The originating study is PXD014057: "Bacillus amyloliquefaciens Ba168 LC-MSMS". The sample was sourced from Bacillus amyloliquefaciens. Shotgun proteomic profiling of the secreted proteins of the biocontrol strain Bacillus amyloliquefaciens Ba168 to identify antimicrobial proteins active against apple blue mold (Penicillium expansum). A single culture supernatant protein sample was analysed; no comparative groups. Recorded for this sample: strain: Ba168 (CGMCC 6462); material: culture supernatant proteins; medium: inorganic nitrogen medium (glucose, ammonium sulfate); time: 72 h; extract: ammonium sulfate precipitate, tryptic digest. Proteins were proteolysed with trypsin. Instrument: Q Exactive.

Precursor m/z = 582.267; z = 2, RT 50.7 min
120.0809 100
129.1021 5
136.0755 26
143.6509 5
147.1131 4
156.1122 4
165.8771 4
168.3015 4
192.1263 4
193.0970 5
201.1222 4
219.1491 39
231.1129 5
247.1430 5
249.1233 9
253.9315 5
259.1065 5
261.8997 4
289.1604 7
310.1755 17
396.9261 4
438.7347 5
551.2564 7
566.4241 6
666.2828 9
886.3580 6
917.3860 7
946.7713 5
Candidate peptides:
1) FVEDFTDYK, probability 45%
2) another sequence or form, probability 55%
Assigned peaks: [(147.11, "y(1)"), (310.18, "y(2)"), (917.39, "y(7)"), (247.14, "b(2)"), (129.10, "y(1)-H2O"), (219.15, "a(2)"), (231.11, "int. FT-H2O"), (249.12, "int. FT"), (120.08, "F immonium"), (136.08, "Y immonium")]